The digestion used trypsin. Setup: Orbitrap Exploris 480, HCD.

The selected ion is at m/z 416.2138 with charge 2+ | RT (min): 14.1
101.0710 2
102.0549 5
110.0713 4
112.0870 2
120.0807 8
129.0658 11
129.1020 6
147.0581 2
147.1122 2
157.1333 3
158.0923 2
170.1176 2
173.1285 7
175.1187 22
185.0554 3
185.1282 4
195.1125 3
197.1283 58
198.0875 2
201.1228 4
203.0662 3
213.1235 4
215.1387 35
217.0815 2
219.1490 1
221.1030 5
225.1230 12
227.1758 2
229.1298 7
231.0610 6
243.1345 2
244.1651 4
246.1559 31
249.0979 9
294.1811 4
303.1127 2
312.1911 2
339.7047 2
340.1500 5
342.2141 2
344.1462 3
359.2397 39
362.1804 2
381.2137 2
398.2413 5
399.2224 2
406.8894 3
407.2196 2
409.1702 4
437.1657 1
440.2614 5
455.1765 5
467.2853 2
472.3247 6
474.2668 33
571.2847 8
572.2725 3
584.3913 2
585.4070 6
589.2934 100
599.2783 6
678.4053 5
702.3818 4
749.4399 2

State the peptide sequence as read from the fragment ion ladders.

Precursor neutral mass is 830.413 Da (m/z 416.2138, charge state 2+).

Reading the y ions from the C-terminus, with water plus a proton (19.018) as the start:
y1 175.1187: +156.1009 = R
y2 246.1559: +71.0372 = A
y3 359.2397: +113.0838 = L/I
y4 474.2668: +115.0271 = D
y5 589.2934: +115.0266 = D
y6 702.3818: +113.0884 = L/I
Mass difference, last y ion to MH+: 129.04 = E

The spectrum matches EIDDIAR, whose calculated mass is 830.413 Da. Caveat: nothing in these steps tells L from I.

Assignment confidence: 99%
Peaks accounted for: 175.1187: y1, 246.1559: y2, 359.2397: y3, 474.2668: y4, 589.2934: y5, 702.3818: y6, 243.1345: b2, 158.0923: y1-NH3, 229.1298: y2-NH3, 342.2141: y3-NH3, 571.2847: y5-H2O, 572.2725: y5-NH3, 225.1230: b2-H2O, 340.1500: b3-H2O, 455.1765: b4-H2O, 102.0549: a1, 215.1387: a2, 157.1333: int. IA-CO, 185.1282: int. IA, 203.0662: int. DD-CO, 231.0610: int. DD, 344.1462: int. IDD, 112.0870: immonium R-NH3